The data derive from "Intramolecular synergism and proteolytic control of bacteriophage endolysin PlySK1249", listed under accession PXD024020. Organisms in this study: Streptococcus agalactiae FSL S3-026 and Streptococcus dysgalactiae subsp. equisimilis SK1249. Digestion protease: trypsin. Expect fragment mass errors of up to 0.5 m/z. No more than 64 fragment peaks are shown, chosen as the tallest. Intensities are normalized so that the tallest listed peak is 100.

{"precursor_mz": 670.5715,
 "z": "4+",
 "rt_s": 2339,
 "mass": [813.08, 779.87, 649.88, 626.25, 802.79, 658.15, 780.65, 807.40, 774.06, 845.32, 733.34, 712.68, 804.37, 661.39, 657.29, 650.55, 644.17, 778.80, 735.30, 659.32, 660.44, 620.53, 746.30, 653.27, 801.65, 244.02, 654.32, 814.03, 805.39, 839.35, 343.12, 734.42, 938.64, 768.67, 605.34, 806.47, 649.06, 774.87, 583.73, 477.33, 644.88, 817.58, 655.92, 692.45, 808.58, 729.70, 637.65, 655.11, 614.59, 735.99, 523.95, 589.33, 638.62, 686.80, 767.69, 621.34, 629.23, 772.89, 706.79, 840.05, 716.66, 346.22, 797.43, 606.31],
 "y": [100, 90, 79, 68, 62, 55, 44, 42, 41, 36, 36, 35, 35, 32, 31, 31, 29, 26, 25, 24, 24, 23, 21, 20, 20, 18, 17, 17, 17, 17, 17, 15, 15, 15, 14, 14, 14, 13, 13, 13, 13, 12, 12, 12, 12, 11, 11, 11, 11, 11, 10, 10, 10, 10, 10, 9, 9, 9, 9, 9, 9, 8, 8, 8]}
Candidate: DQVTTPQVVNHVNSNNQAQQMAQK
Estimated confidence: 0.90
Modified residues: none; Theoretical neutral mass: 2678.2831 Da; Precursor error: -9.8 ppm; Share of listed intensity explained: 29%; Backbone bonds with an ion: 9 of 23; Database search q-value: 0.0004; Measured neutral mass: 2678.257 Da
Annotated peaks: {"y3": 346.22, "y4": 477.33, "y5": 605.34, "y6": 733.34, "y7": 804.37, "y9^2": 523.95, "y19^3": 712.68, "y21^3": 779.87, "y22^3": 813.08, "b2": 244.02, "b3": 343.12, "b15^2": 817.58, "b17^2": 938.64, "y6 M+1": 734.42, "y7 M+1": 805.39}